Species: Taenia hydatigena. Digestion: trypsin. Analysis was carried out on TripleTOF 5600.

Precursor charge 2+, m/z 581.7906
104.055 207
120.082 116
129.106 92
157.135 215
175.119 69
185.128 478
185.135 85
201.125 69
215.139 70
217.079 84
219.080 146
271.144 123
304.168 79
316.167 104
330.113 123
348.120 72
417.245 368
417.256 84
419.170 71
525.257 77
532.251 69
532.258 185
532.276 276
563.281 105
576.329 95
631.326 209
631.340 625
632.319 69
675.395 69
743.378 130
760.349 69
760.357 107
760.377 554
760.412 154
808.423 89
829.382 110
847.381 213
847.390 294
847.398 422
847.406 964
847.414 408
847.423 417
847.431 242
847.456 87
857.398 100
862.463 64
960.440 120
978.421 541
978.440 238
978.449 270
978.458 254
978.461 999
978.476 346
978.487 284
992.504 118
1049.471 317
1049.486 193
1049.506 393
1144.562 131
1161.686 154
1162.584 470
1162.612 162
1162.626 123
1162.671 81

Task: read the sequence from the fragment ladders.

Neutral precursor mass: 1161.567 Da, from m/z 581.7906 at charge 2+.

y series, C-terminal residue first, counted from water plus a proton (19.018):
y1 175.119: +156.101 = R
y3 417.245: +242.126 = a gap that fits E + L/I, or K + N (order open)
y4 532.276: +115.031 = D
y5 631.340: +99.064 = V
y6 760.377: +129.037 = E
y7 847.414: +87.037 = S
y8 978.458: +131.044 = M
y9 1049.486: +71.028 = A
MH+ - last y ion: 113.09 = L/I

We read the b series from the N-terminus, starting from a proton (1.007):
b2 185.128: +184.121 = a gap that fits A + L/I (order open)
b3 316.167: +131.039 = M
b5 532.251: +216.084 = a gap that fits D + T, or E + S (order open)

Sequence with mass gaps: LAMSEVD<242.126>R. L stands for leucine or isoleucine, which have the same mass.

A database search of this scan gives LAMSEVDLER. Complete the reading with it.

The gap of 242.126 is LE, calculated 242.127.
Peptide mass: 1161.570 Da (calculated).

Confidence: 0.99
Fragment matches: 175.12 (y1); 417.25 (y3); 532.28 (y4); 631.34 (y5); 760.38 (y6); 847.41 (y7); 978.46 (y8); 1049.49 (y9); 525.26 (y9++); 185.13 (b2); 316.17 (b3); 532.25 (b5); 960.44 (y8-H2O); 157.14 (a2); 330.11 (int. MSE-H2O); 348.12 (int. MSE); 104.06 (Imm-M)